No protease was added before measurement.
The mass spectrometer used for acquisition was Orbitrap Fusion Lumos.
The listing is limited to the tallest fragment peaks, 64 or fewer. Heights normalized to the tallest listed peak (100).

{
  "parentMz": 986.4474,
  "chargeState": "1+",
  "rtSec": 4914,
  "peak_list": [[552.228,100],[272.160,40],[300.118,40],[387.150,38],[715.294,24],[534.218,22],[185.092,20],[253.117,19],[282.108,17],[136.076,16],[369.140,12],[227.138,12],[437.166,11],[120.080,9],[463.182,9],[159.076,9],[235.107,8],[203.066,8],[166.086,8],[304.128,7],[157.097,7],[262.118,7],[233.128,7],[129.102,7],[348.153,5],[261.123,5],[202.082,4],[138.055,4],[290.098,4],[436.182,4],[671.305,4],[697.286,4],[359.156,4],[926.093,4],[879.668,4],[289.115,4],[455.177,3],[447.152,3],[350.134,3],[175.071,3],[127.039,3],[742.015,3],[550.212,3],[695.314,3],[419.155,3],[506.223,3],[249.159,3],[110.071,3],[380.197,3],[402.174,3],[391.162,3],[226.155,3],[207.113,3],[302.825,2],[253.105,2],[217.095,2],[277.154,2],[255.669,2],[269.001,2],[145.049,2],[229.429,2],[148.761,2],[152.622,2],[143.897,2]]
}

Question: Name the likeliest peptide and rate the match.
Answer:
#1 SAIYPSDSF - 99%

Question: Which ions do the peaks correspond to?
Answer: y1+ = 166.09, y2+ = 253.12, y4+ = 455.18, y5+ = 552.23, y6+ = 715.29, b2+ = 159.08, b3+ = 272.16, y2-H2O+ = 235.11, y3-H2O+ = 350.13, y4-H2O+ = 437.17, y5-H2O+ = 534.22, y6-H2O+ = 697.29, internal PS-CO = 157.10, internal SD-CO = 175.07, internal PS = 185.09, internal SD = 203.07, internal YP-CO = 233.13, internal IY-CO = 249.16, internal YP = 261.12, internal IY = 277.15, internal PSD-H2O = 282.11, internal SDS = 290.10, internal PSD = 300.12, internal YPS = 348.15, internal PSDS = 387.15, internal YPSD = 463.18, immonium F = 120.08, immonium Y = 136.08

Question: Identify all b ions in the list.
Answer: b2 and b3.

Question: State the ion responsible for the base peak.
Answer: Assignment for m/z 552.228: y5+, i.e. the last 5 residues (PSDSF), charge 1+.